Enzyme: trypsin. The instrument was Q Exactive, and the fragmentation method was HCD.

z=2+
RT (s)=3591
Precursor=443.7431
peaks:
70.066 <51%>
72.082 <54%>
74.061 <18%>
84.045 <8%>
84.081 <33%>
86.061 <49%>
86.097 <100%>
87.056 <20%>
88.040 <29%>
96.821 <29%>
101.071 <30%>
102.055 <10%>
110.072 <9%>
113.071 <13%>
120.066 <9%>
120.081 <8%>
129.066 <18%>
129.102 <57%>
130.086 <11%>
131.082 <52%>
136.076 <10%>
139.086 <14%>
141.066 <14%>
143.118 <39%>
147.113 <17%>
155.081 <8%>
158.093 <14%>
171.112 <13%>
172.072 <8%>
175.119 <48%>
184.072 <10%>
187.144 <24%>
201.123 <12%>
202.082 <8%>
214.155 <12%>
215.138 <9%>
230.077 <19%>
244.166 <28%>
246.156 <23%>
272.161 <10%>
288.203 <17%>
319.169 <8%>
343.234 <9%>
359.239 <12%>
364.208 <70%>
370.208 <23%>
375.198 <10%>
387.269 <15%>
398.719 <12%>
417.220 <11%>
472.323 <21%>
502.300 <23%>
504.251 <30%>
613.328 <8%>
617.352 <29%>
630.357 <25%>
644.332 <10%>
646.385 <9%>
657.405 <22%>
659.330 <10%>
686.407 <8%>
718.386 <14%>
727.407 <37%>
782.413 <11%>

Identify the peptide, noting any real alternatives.
1) NDGQLLAR, probability 0.90

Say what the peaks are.
Imm-Q-NH3 (84.045); Imm-L/I (86.097); a1 (87.056); Imm-D (88.040); Imm-Q (101.071); y1-NH3 (158.093); y1 (175.119); a2 (202.082); b2 (230.077); y2 (246.156); y3 (359.239); y4 (472.323); y6 (657.405)